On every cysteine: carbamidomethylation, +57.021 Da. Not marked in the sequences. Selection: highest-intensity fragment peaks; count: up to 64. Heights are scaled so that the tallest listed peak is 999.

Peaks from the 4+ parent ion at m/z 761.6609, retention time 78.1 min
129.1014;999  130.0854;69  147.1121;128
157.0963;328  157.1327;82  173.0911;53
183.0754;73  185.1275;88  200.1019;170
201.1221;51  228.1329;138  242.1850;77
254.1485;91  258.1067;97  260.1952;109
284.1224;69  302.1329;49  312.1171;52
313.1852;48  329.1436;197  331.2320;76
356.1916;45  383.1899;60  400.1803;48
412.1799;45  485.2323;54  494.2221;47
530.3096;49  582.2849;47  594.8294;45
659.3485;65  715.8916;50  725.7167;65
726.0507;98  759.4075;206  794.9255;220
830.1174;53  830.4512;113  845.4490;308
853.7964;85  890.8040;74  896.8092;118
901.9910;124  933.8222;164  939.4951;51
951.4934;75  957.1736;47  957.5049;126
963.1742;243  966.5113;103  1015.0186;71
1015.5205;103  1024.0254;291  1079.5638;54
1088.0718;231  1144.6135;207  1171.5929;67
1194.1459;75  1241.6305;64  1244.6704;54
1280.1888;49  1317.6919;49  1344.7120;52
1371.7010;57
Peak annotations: 147.11 y1, 260.20 y2, 331.23 y3, 530.31 y9++, 594.83 y10++, 1317.69 y11, 659.35 y11++, 715.89 y12++, 759.41 y13++, 794.93 y14++, 845.45 y15++, 901.99 y16++, 966.51 y17++, 1024.03 y18++, 1088.07 y19++, 725.72 y19+++, 1144.61 y20++, 1194.15 y21++, 1244.67 y22++, 830.12 y22+++, 1280.19 y23++, 853.80 y23+++, 1344.71 y24++, 896.81 y24+++, 939.50 y25+++, 963.17 y26+++, 157.10 b1, 228.13 b2, 356.19 b3, 485.23 b4, 1241.63 b11, 130.09 y1-NH3, 242.19 y2-H2O, 957.50 y17-H2O++, 1015.02 y18-H2O++, 1015.52 y18-NH3++, 1079.56 y19-NH3++, 129.10 a1, 157.13 AL-CO internal, 173.09 AT internal, 185.13 AL internal, 200.10 AQ internal, 201.12 TV internal, 258.11 QE internal, 284.12 EAT-H2O internal, 302.13 EAT internal, 329.14 AQE internal, 400.18 AQEA internal, 726.05 y19+++ 13C, 830.45 y22+++ 13C
Proposed sequence: [Carbamyl]-IAQEATVLKDELTASLEEVRKESEALK - 99%
PTMs: carbamylation on the N-terminus
Formula: C130H223N35O48
Calculated mass: 3042.6085 Da
Share of listed intensity explained: 87%
Backbone bonds with an ion: 21 of 26
Protein: Catenin alpha-3 (CTNNA3, Q9UI47)
Species: Homo sapiens
Measured neutral mass: 3042.614 Da
Order not fixed by the main ion series: V19-E24

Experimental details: Species: Homo sapiens. Sample conditions: clinical group: histologically normal; time: fetal; material: heart; extract: basic reversed-phase peptide fractionation; method: basic reversed-phase fractionation, LTQ Orbitrap Elite; fraction: 07. Proteolysis: trypsin. The technique used to fragment the peptides was HCD.